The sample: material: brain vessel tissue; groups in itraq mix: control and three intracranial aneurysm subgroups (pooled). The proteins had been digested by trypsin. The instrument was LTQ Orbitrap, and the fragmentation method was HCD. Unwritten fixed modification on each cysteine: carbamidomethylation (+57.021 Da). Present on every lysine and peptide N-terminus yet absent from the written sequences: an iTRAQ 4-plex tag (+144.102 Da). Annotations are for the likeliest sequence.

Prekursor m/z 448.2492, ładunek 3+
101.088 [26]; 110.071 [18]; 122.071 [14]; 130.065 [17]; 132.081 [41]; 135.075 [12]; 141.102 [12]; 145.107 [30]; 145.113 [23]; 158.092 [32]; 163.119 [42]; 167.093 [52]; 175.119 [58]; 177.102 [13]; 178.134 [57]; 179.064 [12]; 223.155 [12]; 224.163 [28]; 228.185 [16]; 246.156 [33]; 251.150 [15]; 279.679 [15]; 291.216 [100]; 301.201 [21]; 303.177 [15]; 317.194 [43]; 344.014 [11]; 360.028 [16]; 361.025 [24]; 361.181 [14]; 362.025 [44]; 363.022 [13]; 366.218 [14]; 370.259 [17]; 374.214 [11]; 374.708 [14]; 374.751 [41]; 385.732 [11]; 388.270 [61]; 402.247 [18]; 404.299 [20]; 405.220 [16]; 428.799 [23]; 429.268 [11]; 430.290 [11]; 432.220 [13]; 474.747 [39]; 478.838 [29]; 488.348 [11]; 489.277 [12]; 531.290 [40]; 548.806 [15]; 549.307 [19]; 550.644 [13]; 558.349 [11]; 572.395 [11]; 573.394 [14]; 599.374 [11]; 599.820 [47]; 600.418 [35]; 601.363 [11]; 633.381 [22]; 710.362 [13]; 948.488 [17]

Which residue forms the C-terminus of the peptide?
Lysine, i.e. K.

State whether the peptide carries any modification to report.
No, none.

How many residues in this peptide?
9 residues in total.

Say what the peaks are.
291.22 -> y1 +K, 224.16 -> y2^2+ +R, 633.38 -> y4 +AD, 317.19 -> y4^2+, 374.71 -> y5^2+ +D, 948.49 -> y7 +AE, 474.75 -> y7^2+, 531.29 -> y8^2+ +I, 710.36 -> b5, 430.29 -> y2-17, 110.07 -> immonium H

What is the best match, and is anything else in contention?
HIAEDADRK, 99%

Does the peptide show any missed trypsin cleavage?
1 in total, after R8.

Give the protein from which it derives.
Tropomyosin alpha-1 chain (TPM1, P09493), residues 153 to 161.

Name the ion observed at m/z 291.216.
Peak at m/z 291.216, assigned y1: the last residue (K), charge 1+.

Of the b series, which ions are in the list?
b5.